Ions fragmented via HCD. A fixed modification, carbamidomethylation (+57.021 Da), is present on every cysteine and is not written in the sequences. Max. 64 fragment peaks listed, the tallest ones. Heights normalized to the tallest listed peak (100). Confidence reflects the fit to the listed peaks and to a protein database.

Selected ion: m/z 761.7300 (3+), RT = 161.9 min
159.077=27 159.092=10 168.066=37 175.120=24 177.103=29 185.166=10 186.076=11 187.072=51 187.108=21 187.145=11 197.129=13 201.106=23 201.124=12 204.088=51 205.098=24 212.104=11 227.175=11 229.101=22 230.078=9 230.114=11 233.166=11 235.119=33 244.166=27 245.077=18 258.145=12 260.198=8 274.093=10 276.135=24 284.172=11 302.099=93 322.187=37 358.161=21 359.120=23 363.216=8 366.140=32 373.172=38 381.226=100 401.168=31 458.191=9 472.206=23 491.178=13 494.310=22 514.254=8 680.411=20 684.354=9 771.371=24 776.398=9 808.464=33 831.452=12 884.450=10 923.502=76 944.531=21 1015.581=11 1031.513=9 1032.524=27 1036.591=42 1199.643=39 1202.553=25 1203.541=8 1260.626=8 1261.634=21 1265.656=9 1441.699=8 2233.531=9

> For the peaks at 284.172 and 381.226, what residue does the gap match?
The gap equals 97.054 and corresponds to proline (P), which has a residue mass of 97.053.

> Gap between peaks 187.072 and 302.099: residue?
A gap of 115.027 fits aspartate (D), residue mass 115.027.

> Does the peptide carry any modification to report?
Yes. Reportable: deamidation on N13.

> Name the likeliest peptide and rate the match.
GEDVIVNDELYLN(deam)GASVLPHK, good, 90%

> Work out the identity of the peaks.
159.077 is a2 | 187.072 is b2 | 258.145 is ASV internal | 284.172 is y2 | 302.099 is b3 | 358.161 is DEL internal | 359.120 is NDE internal | 363.216 is y3-18 | 373.172 is a4 | 381.226 is y3 | 401.168 is b4 | 458.191 is VNDE internal | 472.206 is NDEL internal | 494.310 is y4 | 514.254 is b5 | 680.411 is y6 | 808.464 is y8 | 923.502 is y9 | 1036.591 is y10 | 1199.643 is y11

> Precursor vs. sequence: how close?
Error +11.0 ppm vs. calculated m/z 761.7216.

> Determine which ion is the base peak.
Peak at m/z 381.226, assigned y3: the last 3 residues (PHK), charge 1+.

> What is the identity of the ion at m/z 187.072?
m/z 187.072 is b2: the first 2 residues (GE), charge 1+.

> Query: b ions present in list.
b2, b3, b4 and b5.